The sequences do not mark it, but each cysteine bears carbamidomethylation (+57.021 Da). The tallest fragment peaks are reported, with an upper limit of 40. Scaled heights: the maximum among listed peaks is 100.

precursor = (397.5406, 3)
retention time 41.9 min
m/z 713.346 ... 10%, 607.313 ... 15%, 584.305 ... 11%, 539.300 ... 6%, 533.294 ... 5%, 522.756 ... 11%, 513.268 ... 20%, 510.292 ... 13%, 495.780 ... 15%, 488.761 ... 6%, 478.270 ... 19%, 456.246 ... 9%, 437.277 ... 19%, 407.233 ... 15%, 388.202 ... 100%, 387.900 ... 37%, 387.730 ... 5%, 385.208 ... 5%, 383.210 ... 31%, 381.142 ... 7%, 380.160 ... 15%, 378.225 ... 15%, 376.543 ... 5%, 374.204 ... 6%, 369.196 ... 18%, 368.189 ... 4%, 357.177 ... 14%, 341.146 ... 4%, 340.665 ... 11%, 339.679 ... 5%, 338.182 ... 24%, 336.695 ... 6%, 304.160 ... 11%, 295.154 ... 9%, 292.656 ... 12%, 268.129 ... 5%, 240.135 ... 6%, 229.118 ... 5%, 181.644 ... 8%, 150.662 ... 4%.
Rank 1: VDVAAGAEAIM(+15.99)K
Estimated confidence: confident, 99%
Calculated mass: 1189.6013 Da | Mass error: -1.1 ppm | Explained intensity: 28% | Backbone bonds with an ion: 7 of 11 | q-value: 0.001
Peak identities:
mz,ion
295.154,y5-H2O++
304.160,y5++
339.679,y6++
357.177,DVAA internal
368.189,y7++
385.208,b4
407.233,y3
456.246,b5
478.270,y4
488.761,y10++
513.268,b6
584.305,b7
607.313,y5
713.346,b8

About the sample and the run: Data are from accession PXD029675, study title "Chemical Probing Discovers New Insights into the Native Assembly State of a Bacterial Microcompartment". Species: Salmonella enterica subsp. enterica serovar Typhimurium str. LT2. Microcompartments cross-linked with DSSO (1 h, room temperature), quenched with DTT, S-Trap trypsin digestion; Orbitrap Fusion Lumos with ETD, MS2 or MS2-MS3 acquisition for cross-link identification. Conditions of this sample: strain: LT2; treatment: DSSO cross-linker. Protein cleavage by trypsin. MS2 spectra: CID, acquired on Orbitrap Fusion Lumos.